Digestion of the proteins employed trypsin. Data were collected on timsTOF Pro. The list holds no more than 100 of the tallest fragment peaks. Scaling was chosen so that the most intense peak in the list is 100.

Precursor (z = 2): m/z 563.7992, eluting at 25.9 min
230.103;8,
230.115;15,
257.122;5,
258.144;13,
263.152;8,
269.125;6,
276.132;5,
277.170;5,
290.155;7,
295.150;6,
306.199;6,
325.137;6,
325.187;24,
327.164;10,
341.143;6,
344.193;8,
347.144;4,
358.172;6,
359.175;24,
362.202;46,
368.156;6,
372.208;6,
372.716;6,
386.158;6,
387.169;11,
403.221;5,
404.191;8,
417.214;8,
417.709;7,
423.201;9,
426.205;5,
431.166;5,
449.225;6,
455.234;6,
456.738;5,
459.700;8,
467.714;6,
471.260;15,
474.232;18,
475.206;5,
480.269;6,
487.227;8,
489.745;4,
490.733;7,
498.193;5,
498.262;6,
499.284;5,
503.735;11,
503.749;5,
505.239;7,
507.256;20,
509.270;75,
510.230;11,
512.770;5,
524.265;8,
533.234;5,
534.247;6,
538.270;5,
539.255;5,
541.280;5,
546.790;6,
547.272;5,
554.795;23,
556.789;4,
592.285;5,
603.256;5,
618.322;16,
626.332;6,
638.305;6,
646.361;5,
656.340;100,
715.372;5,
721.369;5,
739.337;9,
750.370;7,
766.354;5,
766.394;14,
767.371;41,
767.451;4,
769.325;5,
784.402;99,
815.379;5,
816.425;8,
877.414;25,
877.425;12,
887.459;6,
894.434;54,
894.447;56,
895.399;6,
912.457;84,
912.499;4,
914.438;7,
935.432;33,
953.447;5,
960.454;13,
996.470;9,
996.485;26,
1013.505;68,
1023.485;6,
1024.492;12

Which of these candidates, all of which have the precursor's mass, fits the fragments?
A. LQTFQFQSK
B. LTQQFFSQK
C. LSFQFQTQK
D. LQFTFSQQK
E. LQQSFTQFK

Candidate B.

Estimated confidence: 0.99
Fragment assignments: 230.12 is int(TQ) | 257.12 is int(QQ) | 258.14 is y2-NH3 | 276.13 is int(QF) | 325.19 is b3-H2O | 344.19 is y3-H2O | 358.17 is int(TQQ) | 362.20 is y3 | 404.19 is int(QQF) | 423.20 is int(QFF) | 456.74 is y7 2+ | 471.26 is b4 | 505.24 is int(TQQF) | 507.26 is y8 2+ | 509.27 is y4 | 554.80 is prec-H2O 2+ | 618.32 is b5 | 656.34 is y5 | 766.39 is y6-H2O | 767.37 is y6-NH3 | 784.40 is y6 | 894.45 is y7-H2O | 912.46 is y7 | 996.49 is y8-NH3 | 1013.51 is y8